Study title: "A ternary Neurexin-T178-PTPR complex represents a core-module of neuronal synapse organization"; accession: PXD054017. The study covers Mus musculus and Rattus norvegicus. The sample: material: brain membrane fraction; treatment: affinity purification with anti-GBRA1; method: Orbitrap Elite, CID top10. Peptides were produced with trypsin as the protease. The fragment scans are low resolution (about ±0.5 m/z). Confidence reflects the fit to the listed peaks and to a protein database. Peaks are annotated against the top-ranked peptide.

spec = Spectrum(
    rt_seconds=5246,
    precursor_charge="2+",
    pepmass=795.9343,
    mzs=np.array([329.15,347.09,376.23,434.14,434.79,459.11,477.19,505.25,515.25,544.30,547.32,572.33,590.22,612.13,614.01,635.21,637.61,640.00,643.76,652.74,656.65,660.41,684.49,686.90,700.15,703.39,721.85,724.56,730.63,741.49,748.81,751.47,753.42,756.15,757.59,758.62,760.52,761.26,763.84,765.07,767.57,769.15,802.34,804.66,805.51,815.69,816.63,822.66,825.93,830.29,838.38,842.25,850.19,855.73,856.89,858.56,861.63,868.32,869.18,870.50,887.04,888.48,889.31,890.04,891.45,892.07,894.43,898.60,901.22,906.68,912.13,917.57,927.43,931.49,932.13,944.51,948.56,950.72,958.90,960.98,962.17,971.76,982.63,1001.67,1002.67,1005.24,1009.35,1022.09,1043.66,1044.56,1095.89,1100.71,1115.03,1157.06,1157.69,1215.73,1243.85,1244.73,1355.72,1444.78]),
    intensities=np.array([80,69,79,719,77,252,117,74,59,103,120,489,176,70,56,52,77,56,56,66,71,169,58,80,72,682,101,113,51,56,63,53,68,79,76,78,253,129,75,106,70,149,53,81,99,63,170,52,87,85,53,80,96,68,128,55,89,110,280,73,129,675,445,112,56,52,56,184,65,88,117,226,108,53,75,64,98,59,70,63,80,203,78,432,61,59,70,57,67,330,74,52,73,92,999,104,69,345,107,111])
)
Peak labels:
1157.69	b10+
434.14	y4+
703.39	b6+
888.48	y8+
572.33	b5-H2O+
889.31	y8+ isotope
1001.67	y9+
1244.73	b11+
1044.56	b9+
459.11	b4-H2O+
590.22	b5+
660.41	y6+
547.32	y5+
477.19	b4+
1444.78	b13+
1355.72	b12-H2O+
1215.73	y11+
329.15	y3-H2O+
376.23	b3+
870.50	y8-H2O+
347.09	y3+
1002.67	y9+ isotope
931.49	b8+
Call: [Formyl]-EFATLIIDILSEAK - 90%
Chemical formula: C73H119N15O24
Theoretical neutral mass: 1589.8552 Da
Mass error: -0.7 ppm
Matched intensity: 50%
Cleavages seen: 9 of 13
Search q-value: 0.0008
Order taken from the database: E1-A3, I7-D8, E12-A13